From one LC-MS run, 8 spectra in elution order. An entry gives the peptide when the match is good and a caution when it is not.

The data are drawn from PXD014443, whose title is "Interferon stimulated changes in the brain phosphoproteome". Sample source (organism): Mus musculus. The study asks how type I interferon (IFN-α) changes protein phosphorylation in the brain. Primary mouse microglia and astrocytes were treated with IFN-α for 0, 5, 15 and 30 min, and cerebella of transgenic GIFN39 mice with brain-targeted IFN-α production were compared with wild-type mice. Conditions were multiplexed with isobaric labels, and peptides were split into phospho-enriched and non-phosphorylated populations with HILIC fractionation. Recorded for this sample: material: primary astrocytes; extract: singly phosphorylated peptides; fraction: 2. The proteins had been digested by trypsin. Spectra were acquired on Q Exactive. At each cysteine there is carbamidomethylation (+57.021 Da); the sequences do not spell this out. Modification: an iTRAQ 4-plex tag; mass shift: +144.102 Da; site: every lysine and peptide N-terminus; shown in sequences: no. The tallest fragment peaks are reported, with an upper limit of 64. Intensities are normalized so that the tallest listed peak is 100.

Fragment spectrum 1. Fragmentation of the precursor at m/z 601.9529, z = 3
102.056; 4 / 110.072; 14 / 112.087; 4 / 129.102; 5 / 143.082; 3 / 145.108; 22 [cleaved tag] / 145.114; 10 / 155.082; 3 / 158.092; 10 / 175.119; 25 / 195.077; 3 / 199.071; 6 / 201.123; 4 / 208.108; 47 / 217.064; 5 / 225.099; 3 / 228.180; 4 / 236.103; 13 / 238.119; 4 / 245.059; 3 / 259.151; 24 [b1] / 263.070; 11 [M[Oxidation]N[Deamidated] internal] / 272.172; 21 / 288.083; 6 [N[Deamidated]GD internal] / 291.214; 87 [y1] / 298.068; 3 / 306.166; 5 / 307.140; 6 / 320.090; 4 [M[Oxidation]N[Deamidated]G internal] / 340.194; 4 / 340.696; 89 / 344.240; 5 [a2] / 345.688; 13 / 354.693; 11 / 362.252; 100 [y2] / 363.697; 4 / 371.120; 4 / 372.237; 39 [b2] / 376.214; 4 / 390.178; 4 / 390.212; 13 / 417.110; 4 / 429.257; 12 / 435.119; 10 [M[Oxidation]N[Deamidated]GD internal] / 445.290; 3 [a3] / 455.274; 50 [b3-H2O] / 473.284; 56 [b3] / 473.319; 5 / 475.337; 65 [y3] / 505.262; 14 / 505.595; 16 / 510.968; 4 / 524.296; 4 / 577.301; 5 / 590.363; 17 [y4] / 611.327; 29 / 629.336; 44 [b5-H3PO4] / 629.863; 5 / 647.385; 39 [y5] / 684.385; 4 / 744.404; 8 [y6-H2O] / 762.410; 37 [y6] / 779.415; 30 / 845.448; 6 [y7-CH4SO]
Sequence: NLTS[Phospho]SPAM[Oxidation]N[Deamidated]GDLAK (prob. 0.90)
Mass error: +0.2 ppm; Cleavages seen: 9 of 13

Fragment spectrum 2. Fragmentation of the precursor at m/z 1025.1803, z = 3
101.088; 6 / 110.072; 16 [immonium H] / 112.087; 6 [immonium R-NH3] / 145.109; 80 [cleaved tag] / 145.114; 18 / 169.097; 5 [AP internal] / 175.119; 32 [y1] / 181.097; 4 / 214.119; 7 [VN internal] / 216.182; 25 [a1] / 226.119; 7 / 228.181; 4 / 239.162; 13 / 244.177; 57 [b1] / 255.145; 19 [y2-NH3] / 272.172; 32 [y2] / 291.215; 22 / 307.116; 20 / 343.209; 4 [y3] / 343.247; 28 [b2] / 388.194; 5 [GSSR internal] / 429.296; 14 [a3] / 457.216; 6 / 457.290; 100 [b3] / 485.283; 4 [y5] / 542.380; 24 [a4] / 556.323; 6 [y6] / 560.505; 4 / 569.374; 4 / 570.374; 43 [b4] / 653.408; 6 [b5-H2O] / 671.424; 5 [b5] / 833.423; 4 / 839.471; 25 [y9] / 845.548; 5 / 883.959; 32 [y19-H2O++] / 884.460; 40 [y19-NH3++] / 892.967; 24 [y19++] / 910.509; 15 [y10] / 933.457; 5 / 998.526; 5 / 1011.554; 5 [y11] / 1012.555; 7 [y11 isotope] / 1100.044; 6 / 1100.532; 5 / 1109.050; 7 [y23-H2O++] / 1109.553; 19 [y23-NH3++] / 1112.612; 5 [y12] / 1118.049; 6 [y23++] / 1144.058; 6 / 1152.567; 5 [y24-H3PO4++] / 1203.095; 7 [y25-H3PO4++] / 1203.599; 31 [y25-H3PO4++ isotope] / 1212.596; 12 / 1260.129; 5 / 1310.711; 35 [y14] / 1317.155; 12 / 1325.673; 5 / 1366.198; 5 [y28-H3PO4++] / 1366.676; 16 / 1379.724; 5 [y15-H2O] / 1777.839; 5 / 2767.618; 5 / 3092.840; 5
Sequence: VVNITS[Phospho]PTHDGSSRSPTTTAPVSAAAAPR picked at isotope +1 (prob. 0.75); or VVNITSPTHDGSSRS[Phospho]PTTTAPVSAAAAPR picked at isotope +1 (prob. 0.15)
Same sequence; the site is what is uncertain.

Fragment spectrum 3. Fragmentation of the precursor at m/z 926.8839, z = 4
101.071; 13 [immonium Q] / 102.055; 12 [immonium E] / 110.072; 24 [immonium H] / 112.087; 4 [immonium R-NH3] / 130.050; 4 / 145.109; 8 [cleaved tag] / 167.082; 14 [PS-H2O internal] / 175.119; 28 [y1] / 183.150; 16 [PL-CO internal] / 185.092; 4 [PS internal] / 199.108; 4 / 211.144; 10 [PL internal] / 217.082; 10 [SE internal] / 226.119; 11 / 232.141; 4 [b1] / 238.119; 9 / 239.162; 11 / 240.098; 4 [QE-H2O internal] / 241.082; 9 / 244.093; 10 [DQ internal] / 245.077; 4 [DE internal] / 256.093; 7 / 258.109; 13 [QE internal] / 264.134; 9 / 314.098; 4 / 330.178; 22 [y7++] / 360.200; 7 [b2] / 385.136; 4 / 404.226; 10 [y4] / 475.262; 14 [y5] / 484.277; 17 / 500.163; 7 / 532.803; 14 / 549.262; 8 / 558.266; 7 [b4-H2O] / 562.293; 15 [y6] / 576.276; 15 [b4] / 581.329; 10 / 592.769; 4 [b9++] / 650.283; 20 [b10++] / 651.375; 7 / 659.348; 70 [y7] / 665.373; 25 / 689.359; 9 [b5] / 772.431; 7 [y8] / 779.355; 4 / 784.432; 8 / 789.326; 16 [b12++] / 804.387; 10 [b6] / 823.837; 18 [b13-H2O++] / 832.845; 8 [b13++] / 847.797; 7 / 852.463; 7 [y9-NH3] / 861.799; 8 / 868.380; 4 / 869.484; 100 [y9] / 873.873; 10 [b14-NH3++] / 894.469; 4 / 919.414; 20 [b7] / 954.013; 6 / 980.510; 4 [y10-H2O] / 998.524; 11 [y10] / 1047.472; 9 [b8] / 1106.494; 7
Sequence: SQSELDDQHDYDSVAS[Phospho]DEDTDQEPLPSAGATR picked at isotope +2 (prob. 0.35); or SQSELDDQHDYDSVASDEDT[Phospho]DQEPLPSAGATR picked at isotope +2 (prob. 0.30); or SQSELDDQHDYDS[Phospho]VASDEDTDQEPLPSAGATR picked at isotope +2 (prob. 0.15); or SQSELDDQHDYDSVAS[Phospho]DEDTDQ[Deamidated]EPLPSAGATR picked at isotope +1 (prob. 0.10)

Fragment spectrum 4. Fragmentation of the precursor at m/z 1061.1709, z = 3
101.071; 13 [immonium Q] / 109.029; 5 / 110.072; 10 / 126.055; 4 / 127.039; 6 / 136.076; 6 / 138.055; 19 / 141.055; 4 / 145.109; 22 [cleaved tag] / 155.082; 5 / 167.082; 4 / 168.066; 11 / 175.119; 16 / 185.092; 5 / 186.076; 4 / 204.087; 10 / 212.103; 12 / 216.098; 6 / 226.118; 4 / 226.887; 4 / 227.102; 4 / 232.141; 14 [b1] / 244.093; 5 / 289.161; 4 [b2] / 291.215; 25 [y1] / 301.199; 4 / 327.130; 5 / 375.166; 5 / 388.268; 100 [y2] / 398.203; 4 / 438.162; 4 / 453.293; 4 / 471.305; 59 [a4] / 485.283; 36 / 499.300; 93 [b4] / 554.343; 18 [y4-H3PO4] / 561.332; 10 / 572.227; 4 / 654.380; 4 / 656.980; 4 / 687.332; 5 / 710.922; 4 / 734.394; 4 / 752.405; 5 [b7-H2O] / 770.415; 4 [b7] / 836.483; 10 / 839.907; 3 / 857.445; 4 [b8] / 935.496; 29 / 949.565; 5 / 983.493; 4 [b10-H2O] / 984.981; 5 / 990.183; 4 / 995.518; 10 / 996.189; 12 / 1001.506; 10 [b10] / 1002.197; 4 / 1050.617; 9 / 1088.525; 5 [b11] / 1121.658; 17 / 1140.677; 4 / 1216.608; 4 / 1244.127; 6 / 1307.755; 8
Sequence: SGPLPSSSGSSSSSSQLSVATLGRS[Phospho]PS[Phospho]PK picked at isotope +1 (prob. 0.50); or SGPLPSSSGSSSSSSQLS[Phospho]VATLGRSPS[Phospho]PK picked at isotope +1 (prob. 0.05); or SGPLPSSSGSSS[Phospho]SSSQLSVATLGRSPS[Phospho]PK picked at isotope +1 (prob. 0.05); or SGPLPSSSGSSSS[Phospho]SSQLSVATLGRSPS[Phospho]PK picked at isotope +1 (prob. 0.05); or none of these (prob. 0.35)
Same sequence; the site is what is uncertain.

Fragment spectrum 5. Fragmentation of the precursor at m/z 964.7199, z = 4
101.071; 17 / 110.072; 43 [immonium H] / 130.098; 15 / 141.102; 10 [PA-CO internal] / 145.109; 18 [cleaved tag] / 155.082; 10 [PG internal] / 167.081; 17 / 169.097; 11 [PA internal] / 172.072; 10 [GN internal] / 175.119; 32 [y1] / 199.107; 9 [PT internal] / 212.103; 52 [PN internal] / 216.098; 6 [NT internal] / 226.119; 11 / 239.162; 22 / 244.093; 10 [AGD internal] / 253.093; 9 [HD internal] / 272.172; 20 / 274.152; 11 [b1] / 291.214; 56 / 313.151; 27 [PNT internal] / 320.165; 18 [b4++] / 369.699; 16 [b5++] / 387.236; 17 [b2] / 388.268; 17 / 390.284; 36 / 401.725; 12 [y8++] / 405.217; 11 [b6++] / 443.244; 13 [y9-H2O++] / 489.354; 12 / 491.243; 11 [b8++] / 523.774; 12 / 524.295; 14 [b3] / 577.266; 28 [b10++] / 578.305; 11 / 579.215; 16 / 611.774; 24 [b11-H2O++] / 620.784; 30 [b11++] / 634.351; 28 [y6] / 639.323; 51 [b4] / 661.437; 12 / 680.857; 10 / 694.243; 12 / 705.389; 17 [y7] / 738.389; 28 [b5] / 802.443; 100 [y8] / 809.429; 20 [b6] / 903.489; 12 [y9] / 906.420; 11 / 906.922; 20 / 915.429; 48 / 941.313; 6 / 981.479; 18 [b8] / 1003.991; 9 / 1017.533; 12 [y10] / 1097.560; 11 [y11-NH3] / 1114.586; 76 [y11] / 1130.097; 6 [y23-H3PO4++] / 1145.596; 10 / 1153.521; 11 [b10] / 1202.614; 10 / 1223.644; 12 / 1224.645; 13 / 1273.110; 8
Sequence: EIHDVAGDGDSLGSPGPTRS[Phospho]PSLGNVPNTPASTISAR picked at isotope +2 (prob. 0.45); or EIHDVAGDGDSLGS[Phospho]PGPTRSPSLGNVPNTPASTISAR picked at isotope +2 (prob. 0.15); or EIHDVAGDGDSLGSPGPTRSPS[Phospho]LGNVPNTPASTISAR picked at isotope +2 (prob. 0.10); or EIHDVAGDGDSLGSPGPT[Phospho]RSPSLGNVPNTPASTISAR picked at isotope +2 (prob. 0.10); or none of these (prob. 0.20)
Same sequence; the site is what is uncertain.

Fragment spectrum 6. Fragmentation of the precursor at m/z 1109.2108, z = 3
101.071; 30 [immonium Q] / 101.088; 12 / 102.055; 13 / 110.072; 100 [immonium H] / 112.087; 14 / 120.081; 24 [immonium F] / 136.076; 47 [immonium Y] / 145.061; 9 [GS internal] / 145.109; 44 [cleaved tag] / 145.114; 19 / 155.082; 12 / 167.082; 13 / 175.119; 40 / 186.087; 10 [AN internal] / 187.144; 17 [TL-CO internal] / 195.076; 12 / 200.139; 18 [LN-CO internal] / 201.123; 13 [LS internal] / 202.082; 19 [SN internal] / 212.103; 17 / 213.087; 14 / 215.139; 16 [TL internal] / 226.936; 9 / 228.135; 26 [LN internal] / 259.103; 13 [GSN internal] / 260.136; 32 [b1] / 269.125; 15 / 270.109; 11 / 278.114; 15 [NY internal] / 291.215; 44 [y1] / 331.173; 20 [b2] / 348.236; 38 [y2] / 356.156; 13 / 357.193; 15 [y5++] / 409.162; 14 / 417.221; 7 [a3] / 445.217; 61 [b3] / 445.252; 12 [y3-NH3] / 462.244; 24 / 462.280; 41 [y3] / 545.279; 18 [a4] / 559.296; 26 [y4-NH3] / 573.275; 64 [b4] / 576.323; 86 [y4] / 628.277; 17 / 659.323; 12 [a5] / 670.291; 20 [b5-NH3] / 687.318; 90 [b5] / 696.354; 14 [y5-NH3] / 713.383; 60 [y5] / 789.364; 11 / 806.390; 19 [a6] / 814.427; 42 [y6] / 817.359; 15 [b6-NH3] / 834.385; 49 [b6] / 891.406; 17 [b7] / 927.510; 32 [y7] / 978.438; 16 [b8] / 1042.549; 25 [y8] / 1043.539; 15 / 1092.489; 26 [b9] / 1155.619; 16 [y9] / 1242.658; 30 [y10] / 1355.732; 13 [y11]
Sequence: DANQNFGSNYNSGQTLNLSLDLTHNNGK picked at isotope +1 (prob. 0.80); or DANQNFGSNYNSGQTLN[Deamidated]LSLDLTHNNGK (prob. 0.10); or DANQNFGSNYN[Deamidated]SGQTLNLSLDLTHNNGK (prob. 0.05)
The 1 Da shift has two readings: isotope or deamidation.

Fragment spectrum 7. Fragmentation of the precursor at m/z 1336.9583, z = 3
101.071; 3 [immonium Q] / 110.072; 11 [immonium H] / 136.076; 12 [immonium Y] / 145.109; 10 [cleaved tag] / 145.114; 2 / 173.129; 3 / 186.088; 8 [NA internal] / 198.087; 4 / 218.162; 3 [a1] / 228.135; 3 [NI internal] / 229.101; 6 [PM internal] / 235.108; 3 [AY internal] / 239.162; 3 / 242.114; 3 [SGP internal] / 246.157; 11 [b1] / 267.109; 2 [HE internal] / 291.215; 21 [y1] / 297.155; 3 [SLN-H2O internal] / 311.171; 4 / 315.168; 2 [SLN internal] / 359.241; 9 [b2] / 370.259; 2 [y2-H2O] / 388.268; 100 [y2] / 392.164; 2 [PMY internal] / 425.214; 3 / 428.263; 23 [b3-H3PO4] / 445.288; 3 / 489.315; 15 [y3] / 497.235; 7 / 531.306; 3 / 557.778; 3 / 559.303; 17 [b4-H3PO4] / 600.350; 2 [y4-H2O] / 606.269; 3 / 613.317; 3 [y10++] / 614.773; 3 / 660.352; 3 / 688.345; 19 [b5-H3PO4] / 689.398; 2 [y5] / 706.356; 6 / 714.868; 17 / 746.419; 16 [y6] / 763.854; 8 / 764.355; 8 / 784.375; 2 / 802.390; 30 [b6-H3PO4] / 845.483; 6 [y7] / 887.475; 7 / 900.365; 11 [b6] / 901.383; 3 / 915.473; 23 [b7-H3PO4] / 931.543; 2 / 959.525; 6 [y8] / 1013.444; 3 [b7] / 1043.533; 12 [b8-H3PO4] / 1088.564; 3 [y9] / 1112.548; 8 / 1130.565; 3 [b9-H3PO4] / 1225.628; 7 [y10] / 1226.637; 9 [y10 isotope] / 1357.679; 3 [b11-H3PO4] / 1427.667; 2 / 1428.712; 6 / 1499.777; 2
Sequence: TLS[Phospho]MENIQSLNAAYATSGPMYLSDHENVGAETPK picked at isotope +1 (prob. 0.99)
Cleavages seen: 13 of 33

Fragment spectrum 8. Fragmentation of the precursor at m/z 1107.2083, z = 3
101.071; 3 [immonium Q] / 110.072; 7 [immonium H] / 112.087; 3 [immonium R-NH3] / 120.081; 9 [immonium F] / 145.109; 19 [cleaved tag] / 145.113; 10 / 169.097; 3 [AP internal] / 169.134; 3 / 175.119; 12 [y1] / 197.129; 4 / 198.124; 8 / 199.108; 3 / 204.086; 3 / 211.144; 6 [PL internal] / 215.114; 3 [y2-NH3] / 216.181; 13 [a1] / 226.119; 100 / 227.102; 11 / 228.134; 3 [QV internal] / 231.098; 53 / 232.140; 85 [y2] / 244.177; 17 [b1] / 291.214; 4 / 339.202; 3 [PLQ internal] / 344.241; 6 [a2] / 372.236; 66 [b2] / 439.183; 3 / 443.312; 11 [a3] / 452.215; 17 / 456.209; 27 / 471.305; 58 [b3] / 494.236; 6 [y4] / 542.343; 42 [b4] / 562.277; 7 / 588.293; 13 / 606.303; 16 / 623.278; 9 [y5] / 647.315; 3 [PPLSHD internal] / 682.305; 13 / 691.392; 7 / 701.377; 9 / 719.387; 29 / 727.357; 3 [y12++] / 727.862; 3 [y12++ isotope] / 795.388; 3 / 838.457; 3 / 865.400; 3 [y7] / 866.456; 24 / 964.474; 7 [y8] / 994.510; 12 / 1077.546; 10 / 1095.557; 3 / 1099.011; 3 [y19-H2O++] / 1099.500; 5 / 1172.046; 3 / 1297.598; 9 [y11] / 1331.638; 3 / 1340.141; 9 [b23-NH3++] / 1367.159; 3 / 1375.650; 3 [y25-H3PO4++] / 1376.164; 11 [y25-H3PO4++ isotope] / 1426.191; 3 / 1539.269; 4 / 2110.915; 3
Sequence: VQVAPLQGS[Phospho]PPLSHDDRGFEVIEEFDGR picked at isotope +1 (prob. 0.65); or VQVAPLQGSPPLS[Phospho]HDDRGFEVIEEFDGR picked at isotope +1 (prob. 0.20)
Same sequence; the site is what is uncertain.